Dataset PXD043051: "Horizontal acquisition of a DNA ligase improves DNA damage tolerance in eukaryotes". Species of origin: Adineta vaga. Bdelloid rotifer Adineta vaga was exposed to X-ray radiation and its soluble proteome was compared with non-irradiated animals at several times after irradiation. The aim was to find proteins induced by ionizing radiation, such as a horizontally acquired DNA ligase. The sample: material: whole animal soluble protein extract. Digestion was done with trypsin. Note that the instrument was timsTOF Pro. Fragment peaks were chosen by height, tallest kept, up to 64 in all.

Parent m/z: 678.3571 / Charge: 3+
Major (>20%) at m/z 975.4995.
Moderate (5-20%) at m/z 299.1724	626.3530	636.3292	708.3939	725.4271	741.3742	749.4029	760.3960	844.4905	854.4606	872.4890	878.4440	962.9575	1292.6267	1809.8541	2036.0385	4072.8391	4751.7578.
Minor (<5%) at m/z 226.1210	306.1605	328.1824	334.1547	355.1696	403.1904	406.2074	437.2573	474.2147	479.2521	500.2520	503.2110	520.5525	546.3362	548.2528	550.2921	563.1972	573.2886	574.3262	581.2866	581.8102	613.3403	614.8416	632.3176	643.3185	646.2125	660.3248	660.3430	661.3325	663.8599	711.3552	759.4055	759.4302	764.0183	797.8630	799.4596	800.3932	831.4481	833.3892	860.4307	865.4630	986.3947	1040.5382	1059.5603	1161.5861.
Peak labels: 636.33 y6, 749.40 y7 +I, 878.44 y8 +E, 975.50 y9 +P, 1161.59 y10 +W, 581.29 y10 2+, 299.17 b3 +LNA, 626.35 b6 +IVD, 725.43 b7 +V, 872.49 b8 +F, 860.43 y8-H2O, 479.25 y9-H2O 2+, 708.39 b7-NH3, 854.46 b8-H2O, 1040.54 b9-H2O, 844.49 a8, 306.16 internal FW-CO, 334.15 internal FW, 548.25 internal DVFW
Top hit: LNAIVDVFWPEISDSISK (very likely)
Modified residues: none
Elemental formula: C94H145N21O29
Calculated monoisotopic mass: 2032.0517 Da
Explained intensity: 58%
Cleavages seen: 8 of 17
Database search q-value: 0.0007